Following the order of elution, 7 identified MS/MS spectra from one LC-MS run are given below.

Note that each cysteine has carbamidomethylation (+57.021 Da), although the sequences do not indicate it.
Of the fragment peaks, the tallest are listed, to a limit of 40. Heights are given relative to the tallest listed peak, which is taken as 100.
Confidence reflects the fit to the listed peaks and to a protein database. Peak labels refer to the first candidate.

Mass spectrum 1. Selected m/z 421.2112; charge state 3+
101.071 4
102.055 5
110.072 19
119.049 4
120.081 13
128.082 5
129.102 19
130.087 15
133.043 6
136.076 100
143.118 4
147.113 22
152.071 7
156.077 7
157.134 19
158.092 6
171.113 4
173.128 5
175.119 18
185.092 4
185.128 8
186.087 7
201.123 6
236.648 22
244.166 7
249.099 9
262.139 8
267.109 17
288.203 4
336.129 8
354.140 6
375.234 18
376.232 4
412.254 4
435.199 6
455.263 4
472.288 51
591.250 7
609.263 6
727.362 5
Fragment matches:
102.06  a1
110.07  immonium H
136.08  immonium Y
158.09  y1-NH3
173.13  internal SL-CO
175.12  y1
185.09  internal PS
201.12  internal SL
236.65  y4^2
249.10  b2-H2O
267.11  b2
288.20  y2
336.13  b3-H2O
354.14  b3
375.23  y3
435.20  b4-H2O
455.26  y4-NH3
472.29  y4
609.26  b6-H2O
Call: EHSVSSYPSLR
Confidence: 99%
Modifications: none
Share of listed intensity explained: 64%
Protein: Sulfhydryl oxidase (CELE_F47B7.2, H2KZY5)
Protein positions: 120-130
Order taken from the database: E1-H2, V4-Y7

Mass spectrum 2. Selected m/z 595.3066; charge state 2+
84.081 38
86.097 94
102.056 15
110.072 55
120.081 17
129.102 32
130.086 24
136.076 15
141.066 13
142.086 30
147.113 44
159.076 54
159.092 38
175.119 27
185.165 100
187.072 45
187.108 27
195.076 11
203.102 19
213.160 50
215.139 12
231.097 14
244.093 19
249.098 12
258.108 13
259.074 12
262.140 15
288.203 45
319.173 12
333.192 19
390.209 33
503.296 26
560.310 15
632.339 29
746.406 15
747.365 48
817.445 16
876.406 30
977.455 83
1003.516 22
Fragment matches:
86.10  immonium L/I
102.06  immonium E
141.07  internal AS-H2O
159.08  internal AS
175.12  y1
185.17  a2
203.10  internal TE-CO
213.16  b2
215.14  internal LT
231.10  internal TE
319.17  y3
390.21  y4
503.30  y5
632.34  y6
747.37  y7
876.41  y8
977.46  y9
Call: VLTEDEIASGR
Confidence: 99%
Modifications: none
Share of listed intensity explained: 53%
Protein: poly(A)-specific ribonuclease (ccr-4, Q9U1P4)
Protein positions: 60-70
Order taken from the database: V1-L2, S9-G10

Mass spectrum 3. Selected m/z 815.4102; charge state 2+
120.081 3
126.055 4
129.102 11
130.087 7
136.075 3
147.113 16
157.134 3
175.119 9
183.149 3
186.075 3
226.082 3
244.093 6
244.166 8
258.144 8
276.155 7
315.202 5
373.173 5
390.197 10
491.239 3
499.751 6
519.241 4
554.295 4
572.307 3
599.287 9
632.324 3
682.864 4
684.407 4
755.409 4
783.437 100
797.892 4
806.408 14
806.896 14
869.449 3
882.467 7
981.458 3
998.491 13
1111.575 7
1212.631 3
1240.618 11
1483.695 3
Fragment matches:
129.10  y1-H2O
130.09  y1-NH3
147.11  y1
226.08  internal EN-H2O
244.09  internal EN
258.14  y2-H2O
276.16  y2
373.17  y3-NH3
390.20  y3
491.24  b8-NH3^2
499.75  b8^2
519.24  y4
632.32  y5
755.41  b6
806.41  parent-H2O^2
806.90  parent-NH3^2
869.45  b7
981.46  b8-NH3
998.49  b8
1111.58  b9
1212.63  a10
1240.62  b10
1483.70  b12
Call: QIRDLENELENEK
Confidence: 99%
Modifications: none
Share of listed intensity explained: 48%
Protein: Myosin-11 (nmy-1, Q20641)
Protein positions: 1594-1606
Order taken from the database: Q1-E6

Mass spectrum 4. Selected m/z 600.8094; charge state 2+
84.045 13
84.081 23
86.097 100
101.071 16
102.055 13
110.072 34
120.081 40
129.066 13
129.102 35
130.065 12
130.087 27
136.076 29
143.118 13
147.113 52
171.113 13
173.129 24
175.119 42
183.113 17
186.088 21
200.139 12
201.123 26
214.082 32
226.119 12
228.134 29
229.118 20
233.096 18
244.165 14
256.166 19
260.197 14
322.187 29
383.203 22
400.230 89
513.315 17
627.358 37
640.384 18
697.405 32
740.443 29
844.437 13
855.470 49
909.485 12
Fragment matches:
84.05  immonium E-H2O
84.08  immonium K-NH3
86.10  immonium L/I
101.07  a2
102.06  immonium E
129.07  b2
129.10  y1-H2O
130.09  y1-NH3
147.11  y1
200.14  a3
228.13  b3
260.20  y2
640.38  y5
697.41  y6
844.44  y7
909.49  y8-CH4SO
Call: GAVEM(ox)GPPWIK
Confidence: 99%
Modifications: oxidation on M5
Share of listed intensity explained: 39%
Protein: Amino acid transporter transmembrane domain-containing protein (slc-36.1, O45936)
Protein positions: 124-134
Order taken from the database: G1-A2, P7-W9
Apparently also in the isolation window: GSSLDLNIPQR (2+, m/z 600.32): y1 175.12, y3 400.23, y4 513.32, y5 627.36, y6 740.44, y7 855.47

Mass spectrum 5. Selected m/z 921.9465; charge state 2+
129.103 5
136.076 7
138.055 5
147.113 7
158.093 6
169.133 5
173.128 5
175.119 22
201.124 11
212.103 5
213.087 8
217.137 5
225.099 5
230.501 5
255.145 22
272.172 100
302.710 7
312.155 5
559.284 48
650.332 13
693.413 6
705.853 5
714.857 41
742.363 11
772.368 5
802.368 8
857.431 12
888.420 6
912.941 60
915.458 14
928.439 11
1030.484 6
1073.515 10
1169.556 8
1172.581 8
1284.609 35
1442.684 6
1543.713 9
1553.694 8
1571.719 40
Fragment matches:
158.09  y1-NH3
175.12  y1
201.12  a2
255.15  y2-NH3
272.17  y2
559.28  y5
650.33  y12^2
705.85  y13-H2O^2
714.86  y13^2
772.37  y14^2
802.37  y8
857.43  y16^2
912.94  parent-H2O^2
915.46  y9
928.44  b8
1030.48  y10
1169.56  y11-NH3
1284.61  b12
1442.68  b14
1553.69  b15-H2O
1571.72  b15
Call: EVADELRDIGADSAEPR
Confidence: 99%
Modifications: none
Share of listed intensity explained: 79%
Protein: ABC transporter domain-containing protein (abcf-1, Q19554)
Protein positions: 190-206
Order taken from the database: V2-A3, L6-R7, G10-D12, S13-A14

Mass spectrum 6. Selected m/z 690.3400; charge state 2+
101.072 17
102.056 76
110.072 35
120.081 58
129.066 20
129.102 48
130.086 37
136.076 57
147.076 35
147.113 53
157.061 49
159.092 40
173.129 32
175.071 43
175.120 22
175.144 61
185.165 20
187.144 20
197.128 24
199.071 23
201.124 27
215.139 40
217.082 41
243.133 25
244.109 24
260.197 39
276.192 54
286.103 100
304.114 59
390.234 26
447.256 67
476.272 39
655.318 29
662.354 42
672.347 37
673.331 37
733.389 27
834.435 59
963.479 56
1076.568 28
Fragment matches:
102.06  immonium E
129.10  y1-H2O
130.09  y1-NH3
147.08  a2
147.11  y1
157.06  b2-H2O
159.09  immonium W
175.07  b2
199.07  internal SE-H2O
215.14  internal EL-CO
217.08  internal SE
243.13  internal EL
260.20  y2
286.10  b3-H2O
304.11  b3
476.27  y4
662.35  y5
733.39  y6
834.44  y7
963.48  y8
1076.57  y9
Call: SSELETAWSELK
Confidence: 99%
Modifications: none
Share of listed intensity explained: 59%
Protein: Spectrin beta chain (sma-1, G5EFW3)
Protein positions: 1744-1755
Order taken from the database: S9-E10

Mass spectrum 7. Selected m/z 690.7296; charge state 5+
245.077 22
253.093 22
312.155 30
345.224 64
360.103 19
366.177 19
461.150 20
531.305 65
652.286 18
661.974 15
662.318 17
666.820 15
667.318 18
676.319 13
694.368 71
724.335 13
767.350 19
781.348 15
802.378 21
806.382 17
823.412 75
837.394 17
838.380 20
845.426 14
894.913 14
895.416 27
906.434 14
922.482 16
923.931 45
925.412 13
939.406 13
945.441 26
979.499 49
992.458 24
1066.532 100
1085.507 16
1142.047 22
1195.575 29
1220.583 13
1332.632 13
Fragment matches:
245.08  internal DE
253.09  internal DH
312.16  b3-H2O
345.22  y3
360.10  internal DED
366.18  internal IDH
461.15  internal TDED
531.31  y4
661.97  y17^3
666.82  y11^2
667.32  y11^2 M+1
694.37  y5
724.34  y12^2
802.38  b14^2
806.38  y6-NH3
823.41  y6
895.42  y15^2
922.48  y7
923.93  b16^2
979.50  y8
992.46  y17^2
1066.53  y9
1085.51  y19^2
1142.05  y20^2
1195.58  y10
1332.63  y11
Call: EVTDEDIDHIISVHGWGVDHESGVEYWIGR
Confidence: 99%
Modifications: none
Share of listed intensity explained: 79%
Protein: Cathepsin Z-1 (cpz-1, G5EGP8)
Protein positions: 235-264
Order taken from the database: E1-I10, S12-V13, G17-V18, I28-R30

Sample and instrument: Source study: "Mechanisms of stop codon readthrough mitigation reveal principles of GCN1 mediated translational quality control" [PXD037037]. Species in the dataset: Caenorhabditis elegans and Homo sapiens. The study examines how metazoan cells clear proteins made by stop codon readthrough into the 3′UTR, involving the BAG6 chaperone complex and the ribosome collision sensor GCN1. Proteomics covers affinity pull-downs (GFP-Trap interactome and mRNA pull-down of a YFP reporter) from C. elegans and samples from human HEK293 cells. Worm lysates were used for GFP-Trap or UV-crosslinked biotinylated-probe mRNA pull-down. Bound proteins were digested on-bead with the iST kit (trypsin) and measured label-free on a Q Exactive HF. Digest: trypsin. Fragmentation was carried out by HCD, with Q Exactive HF as the instrument.